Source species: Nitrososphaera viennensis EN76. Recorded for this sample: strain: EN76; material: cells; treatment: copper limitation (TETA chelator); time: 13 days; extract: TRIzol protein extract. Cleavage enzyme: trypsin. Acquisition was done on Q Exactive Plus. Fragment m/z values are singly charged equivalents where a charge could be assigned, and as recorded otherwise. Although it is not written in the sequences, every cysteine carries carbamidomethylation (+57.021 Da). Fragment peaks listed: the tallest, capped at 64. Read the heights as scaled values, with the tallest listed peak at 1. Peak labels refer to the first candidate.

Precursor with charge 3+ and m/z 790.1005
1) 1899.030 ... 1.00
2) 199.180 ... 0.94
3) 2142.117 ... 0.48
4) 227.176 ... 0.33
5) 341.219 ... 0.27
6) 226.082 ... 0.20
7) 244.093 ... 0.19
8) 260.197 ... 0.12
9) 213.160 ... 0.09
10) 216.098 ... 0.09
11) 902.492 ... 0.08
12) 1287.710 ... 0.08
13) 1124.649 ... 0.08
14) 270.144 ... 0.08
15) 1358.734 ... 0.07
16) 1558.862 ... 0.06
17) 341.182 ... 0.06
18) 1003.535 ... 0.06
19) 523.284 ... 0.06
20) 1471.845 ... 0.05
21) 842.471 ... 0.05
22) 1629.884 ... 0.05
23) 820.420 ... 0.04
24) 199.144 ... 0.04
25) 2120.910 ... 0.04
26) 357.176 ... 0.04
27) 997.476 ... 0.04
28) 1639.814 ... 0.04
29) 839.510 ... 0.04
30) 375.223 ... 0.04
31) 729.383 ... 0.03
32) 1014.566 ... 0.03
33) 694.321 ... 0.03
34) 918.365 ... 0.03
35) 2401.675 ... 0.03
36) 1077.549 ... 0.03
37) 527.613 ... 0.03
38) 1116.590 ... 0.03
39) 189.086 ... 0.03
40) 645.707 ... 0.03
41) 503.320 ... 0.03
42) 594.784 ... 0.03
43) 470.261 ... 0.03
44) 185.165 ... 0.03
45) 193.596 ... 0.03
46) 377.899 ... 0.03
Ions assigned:
- 260.20: y2 +LK
- 375.22: y3 +D
- 503.32: y4 +K
- 839.51: y7 +KAH
- 1124.65: y10 +GLD
- 1287.71: y11 +Y
- 1358.73: y12 +A
- 1558.86: y14 +SL
- 1629.88: y15 +A
- 1899.03: y18 +PTA
- 2142.12: y20 +NE
- 227.18: b2 +II
- 341.22: b3 +N
- 470.26: b4 +E
- 199.18: a2
- 216.10: int. NE-28
- 226.08: int. NE-18
- 244.09: int. NE
- 270.14: int. PTA
- 341.18: int. PTAA
- 357.18: int. INE
Candidate sequences:
* IINEPTAASLAYGLDKAHKDLK, probability 99%
Modifications: none; Elemental formula: C106H174N28O33; Theoretical neutral mass: 2367.2798 Da; Precursor mass error: -0.1 ppm; Matched intensity: 80%; Bond coverage: 12 of 21; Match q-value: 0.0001; From protein: Chaperone protein DnaK (dnaK, A0A060HMF2); Location: 148-169; Order taken from the database: P5-A7, S9-L10, G13-D15, K16-H18, L21-K22